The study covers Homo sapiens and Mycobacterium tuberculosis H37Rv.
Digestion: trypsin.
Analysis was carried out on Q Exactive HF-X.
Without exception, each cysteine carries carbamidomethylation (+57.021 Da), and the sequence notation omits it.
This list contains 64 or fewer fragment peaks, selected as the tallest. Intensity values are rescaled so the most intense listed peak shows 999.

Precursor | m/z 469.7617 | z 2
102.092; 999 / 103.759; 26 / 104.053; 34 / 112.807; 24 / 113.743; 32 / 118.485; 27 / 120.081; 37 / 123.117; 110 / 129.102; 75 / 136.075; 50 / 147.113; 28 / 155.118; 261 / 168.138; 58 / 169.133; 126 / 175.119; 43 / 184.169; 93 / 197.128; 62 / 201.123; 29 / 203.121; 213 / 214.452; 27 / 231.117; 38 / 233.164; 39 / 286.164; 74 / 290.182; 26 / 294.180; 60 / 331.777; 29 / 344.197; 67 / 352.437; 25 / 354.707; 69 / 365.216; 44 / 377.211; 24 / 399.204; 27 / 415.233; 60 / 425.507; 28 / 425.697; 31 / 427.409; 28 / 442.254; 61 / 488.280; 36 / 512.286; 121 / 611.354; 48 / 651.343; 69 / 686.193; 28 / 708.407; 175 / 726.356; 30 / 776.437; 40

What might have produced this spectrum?
VMPVFAFK
Estimated probability: 99%
Other possibilities: none

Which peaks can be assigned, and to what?
imm. M 104.053 | imm. F 120.081 | y1-H2O 129.102 | y1 147.113 | a2 203.121 | b2 231.117 | y2 294.180 | internal PVF 344.197 | y6++ 354.707 | y3 365.216 | internal PVFA 415.233 | y4 512.286 | y5 611.354 | y6 708.407